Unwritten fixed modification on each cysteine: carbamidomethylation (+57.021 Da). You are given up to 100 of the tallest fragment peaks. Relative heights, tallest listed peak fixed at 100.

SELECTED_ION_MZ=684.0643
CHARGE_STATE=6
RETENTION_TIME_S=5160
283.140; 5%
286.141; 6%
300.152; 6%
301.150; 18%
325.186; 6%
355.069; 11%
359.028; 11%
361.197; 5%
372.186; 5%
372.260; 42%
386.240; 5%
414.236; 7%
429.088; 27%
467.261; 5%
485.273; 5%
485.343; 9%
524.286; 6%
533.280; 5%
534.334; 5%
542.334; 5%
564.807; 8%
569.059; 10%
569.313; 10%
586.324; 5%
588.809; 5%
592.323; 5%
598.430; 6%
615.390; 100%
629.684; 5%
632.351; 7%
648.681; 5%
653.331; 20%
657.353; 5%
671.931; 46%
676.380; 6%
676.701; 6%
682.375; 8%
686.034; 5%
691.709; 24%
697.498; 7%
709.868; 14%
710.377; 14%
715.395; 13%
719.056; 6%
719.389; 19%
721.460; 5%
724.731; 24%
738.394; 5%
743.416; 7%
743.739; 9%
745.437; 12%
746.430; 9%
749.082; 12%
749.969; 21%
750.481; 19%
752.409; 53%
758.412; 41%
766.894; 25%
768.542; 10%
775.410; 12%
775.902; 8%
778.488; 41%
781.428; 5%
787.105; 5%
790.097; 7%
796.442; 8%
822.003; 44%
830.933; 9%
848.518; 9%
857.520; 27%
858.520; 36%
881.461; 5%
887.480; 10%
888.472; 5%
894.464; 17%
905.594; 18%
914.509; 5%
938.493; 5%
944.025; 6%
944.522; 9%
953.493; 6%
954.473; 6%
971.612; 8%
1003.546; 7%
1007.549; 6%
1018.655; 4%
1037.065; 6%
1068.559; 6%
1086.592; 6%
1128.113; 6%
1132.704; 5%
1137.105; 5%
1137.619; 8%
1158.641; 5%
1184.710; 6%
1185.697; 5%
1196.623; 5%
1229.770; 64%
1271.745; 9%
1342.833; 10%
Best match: HIQLAVRNDEELNKLLGEVTIASGGVLPNIHAVLLPKK
Probability: 0.99
Modified residues: none | Chemical formula: C184H312N52O53 | Precursor mass error: +2.5 ppm | Share of listed intensity explained: 57% | Bonds covered: 25 of 37 | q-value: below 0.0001 | Observed mass: 4098.342 Da
Identified fragments: 372.260 [y3+], 485.343 [y4+], 598.430 [y5+], 697.498 [y6+], 768.542 [y7+], 905.594 [y8+], 1132.704 [y10+], 1229.770 [y11+], 615.390 [y11++], 671.931 [y12++], 721.460 [y13++], 749.969 [y14++], 778.488 [y15++], 822.003 [y16++], 857.520 [y17++], 524.286 [b9++], 588.809 [b10++], 653.331 [b11++], 709.868 [b12++], 766.894 [b13++], 830.933 [b14++], 887.480 [b15++], 944.025 [b16++], 629.684 [b16+++], 1037.065 [b18++], 691.709 [b18+++], 1086.592 [b19++], 724.731 [b19+++], 1137.105 [b20++], 758.412 [b20+++], 848.518 [y17-H2O++], 361.197 [b3-H2O+], 1128.113 [b20-H2O++], 286.141 [internal GEV], 301.150 [internal SGGV], 325.186 [internal LPN], 485.273 [internal ELNK], 533.280 [internal PNIHA], 632.351 [internal PNIHAV], 944.522 [b16++ 13C]

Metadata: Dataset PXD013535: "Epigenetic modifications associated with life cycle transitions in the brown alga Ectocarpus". organism=Ectocarpus siliculosus. The sample: strain: Ec32; material: histones from isolated nuclei; extract: acid-extracted histones, SDS-PAGE gel band, protease digest. Proteolytic enzyme: trypsin. Spectra were recorded on Q Exactive HF-X using HCD fragmentation.